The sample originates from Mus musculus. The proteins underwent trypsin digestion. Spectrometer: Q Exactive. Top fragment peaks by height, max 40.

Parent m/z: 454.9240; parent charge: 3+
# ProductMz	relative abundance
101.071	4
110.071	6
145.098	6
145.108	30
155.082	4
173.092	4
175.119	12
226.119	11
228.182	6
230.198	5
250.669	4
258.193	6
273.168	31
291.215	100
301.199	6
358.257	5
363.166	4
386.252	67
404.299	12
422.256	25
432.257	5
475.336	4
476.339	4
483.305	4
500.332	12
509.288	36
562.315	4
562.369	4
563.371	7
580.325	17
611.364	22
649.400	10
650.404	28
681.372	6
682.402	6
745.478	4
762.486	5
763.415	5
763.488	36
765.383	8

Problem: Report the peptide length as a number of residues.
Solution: It contains 10 residues.

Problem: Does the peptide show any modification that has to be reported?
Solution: Yes, the peptide has an iTRAQ 4-plex tag on the N-terminus and an iTRAQ 4-plex tag on K10.

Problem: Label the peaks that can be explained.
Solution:
291.215  y1
422.256  y2
509.288  y3
580.325  y4
681.372  y5
273.168  b1
386.252  b2
483.305  b3
611.364  b4
682.402  b5
562.315  y4-H2O
358.257  a2
145.098  internal AT-CO
155.082  internal AT-H2O
173.092  internal AT
226.119  internal PQ
101.071  Q immonium
145.108  cleaved tag

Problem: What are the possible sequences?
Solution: (itraq4)-QIPQATASMK(itraq4) [very high]

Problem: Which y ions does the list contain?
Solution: y1, y2, y3, y4 and y5.

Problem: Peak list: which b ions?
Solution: b1, b2, b3, b4 and b5.

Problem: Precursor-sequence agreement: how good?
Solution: Theoretical m/z 454.9266; mass error -5.8 ppm.

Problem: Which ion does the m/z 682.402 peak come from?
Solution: The peak at m/z 682.402 is b5: the first 5 residues (QIPQA), charge 1+.